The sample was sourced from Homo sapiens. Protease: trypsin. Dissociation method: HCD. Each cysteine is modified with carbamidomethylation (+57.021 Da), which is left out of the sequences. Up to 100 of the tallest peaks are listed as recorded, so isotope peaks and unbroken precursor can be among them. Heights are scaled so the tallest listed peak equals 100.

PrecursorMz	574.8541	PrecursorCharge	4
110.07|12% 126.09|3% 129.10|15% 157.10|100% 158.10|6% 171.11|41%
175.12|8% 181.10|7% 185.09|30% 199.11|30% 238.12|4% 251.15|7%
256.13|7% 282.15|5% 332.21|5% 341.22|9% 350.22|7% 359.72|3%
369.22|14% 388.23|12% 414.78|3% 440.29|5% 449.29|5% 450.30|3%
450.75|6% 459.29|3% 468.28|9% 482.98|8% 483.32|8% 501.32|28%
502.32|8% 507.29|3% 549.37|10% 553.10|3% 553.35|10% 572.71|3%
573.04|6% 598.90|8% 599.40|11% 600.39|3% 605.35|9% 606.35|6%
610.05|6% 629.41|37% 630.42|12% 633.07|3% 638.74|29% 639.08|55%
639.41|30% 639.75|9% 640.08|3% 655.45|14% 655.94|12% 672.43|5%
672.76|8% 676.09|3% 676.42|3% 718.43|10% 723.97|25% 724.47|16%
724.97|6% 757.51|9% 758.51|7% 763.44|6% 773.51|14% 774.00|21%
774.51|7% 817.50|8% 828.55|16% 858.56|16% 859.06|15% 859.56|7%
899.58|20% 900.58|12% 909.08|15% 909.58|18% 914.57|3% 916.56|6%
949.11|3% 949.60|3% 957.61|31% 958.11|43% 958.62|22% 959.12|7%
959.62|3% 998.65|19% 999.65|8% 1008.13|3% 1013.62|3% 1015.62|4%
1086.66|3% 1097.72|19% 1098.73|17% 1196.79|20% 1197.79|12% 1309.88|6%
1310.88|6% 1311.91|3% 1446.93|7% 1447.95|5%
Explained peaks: 175.12 (y_1 +R); 388.23 (y_3 +VN); 501.32 (y_4 +L); 629.41 (y_5 +K); 757.51 (y_6 +K); 828.55 (y_7 +A); 414.78 (y_7++); 899.58 (y_8 +A); 998.65 (y_9 +V); 1097.72 (y_10 +V); 549.37 (y_10++); 1196.79 (y_11 +V); 598.90 (y_11++); 1309.88 (y_12 +L); 655.45 (y_12++); 1446.93 (y_13 +H); 723.97 (y_13++); 482.98 (y_13+++); 773.51 (y_14++ +V); 858.56 (y_16++ +GL); 572.71 (y_16+++); 909.08 (y_17++ +T); 957.61 (y_18++ +P); 638.74 (y_18+++); 1008.13 (y_19++ +T); 672.43 (y_19+++); 553.10 (y_21++++ +PP); 185.09 (b_2 +SP); 282.15 (b_3 +P); 157.10 (a_2); 171.11 (internal GL); 181.10 (internal PT-H2O); 199.11 (internal PT); 238.12 (internal PTG-H2O); 251.15 (internal HL); 256.13 (internal PTG); 341.22 (internal VVAA); 350.22 (internal LVH); 369.22 (internal PTGL); 449.29 (internal VHLV); 468.28 (internal PTGLV); 605.35 (internal PTGLVH); 110.07 (H immonium); 158.10 (a_2 iso1); 450.30 (internal VHLV iso1); 483.32 (y_13+++ iso1); 502.32 (y_4 iso1); 599.40 (y_11++ iso1); 606.35 (internal PTGLVH iso1); 630.42 (y_5 iso1); 639.08 (y_18+++ iso1); 639.41 (y_18+++ iso2); 639.75 (y_18+++ iso3); 672.76 (y_19+++ iso1); 724.47 (y_13++ iso1); 724.97 (y_13++ iso2); 758.51 (y_6 iso1); 774.00 (y_14++ iso1); 774.51 (y_14++ iso2); 859.06 (y_16++ iso1); 859.56 (y_16++ iso2); 900.58 (y_8 iso1); 909.58 (y_17++ iso1); 958.11 (y_18++ iso1); 958.62 (y_18++ iso2); 959.12 (y_18++ iso3); 999.65 (y_9 iso1); 1098.73 (y_10 iso1); 1197.79 (y_11 iso1); 1310.88 (y_12 iso1)
Best candidate: SPPTPTGLVHLVVVAAKKLVNR
Estimated probability: 99%
Modifications: none
Monoisotopic mass: 2295.3791 Da
Error: +3.6 ppm
Matched intensity: 88%
Bond coverage: 19 of 21
Source protein: Uncharacterized protein KIAA2013 (KIAA2013, Q8IYS2)
Protein positions: 251-272
Taxon: Homo sapiens
Order not fixed by the main ion series: G7-L8, V20-N21